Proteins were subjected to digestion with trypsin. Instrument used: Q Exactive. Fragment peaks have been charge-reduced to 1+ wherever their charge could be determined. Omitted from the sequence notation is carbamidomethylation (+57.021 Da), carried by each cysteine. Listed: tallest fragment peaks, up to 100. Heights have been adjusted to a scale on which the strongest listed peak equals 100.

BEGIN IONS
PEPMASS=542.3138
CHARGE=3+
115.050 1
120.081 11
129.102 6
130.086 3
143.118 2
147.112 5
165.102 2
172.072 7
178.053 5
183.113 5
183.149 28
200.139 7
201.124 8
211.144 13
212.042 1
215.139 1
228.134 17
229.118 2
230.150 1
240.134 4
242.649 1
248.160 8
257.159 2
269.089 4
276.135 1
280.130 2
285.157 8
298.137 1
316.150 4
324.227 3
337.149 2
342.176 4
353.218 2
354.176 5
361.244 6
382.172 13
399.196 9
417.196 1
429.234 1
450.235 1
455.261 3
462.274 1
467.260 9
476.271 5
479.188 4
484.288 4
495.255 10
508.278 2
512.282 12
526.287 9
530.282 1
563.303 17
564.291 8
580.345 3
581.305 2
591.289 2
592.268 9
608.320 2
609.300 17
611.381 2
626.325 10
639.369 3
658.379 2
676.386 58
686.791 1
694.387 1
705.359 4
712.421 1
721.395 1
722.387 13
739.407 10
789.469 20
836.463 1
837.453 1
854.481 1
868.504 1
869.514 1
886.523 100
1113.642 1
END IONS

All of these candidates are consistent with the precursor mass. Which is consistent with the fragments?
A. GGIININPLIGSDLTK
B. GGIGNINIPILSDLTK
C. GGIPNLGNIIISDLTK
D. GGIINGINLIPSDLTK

The peptide is GGIGNINIPILSDLTK (B).

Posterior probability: 99%
Peak labels: 147.112: y(1) +K, 248.160: y(2) +T, 361.244: y(3) +L, 476.271: y(4) +D, 563.303: y(5) +S, 676.386: y(6) +L, 789.469: y(7) +I, 886.523: y(8) +P, 1113.642: y(10) +NI, 115.050: b(2) +GG, 228.134: b(3) +I, 285.157: b(4) +G, 399.196: b(5) +N, 512.282: b(6) +I, 626.325: b(7) +N, 739.407: b(8) +I, 836.463: b(9) +P, 129.102: y(1)-18, 130.086: y(1)-17, 230.150: y(2)-18, 658.379: y(6)-18, 382.172: b(5)-17, 495.255: b(6)-17, 608.320: b(7)-18, 609.300: b(7)-17, 721.395: b(8)-18, 722.387: b(8)-17, 200.139: a(3), 257.159: a(4), 484.288: a(6), 172.072: int(GN), 183.113: int(LS-18), 183.149: int(IP-28), 201.124: int(LS), 211.144: int(IP), 215.139: int(LT), 229.118: int(DL), 298.137: int(LSD-18), 316.150: int(LSD), 324.227: int(IPI), 342.176: int(NIN), 417.196: int(SDLT), 429.234: int(ILSD), 455.261: int(NINI), 526.287: int(PILSD), 639.369: int(PILSDL)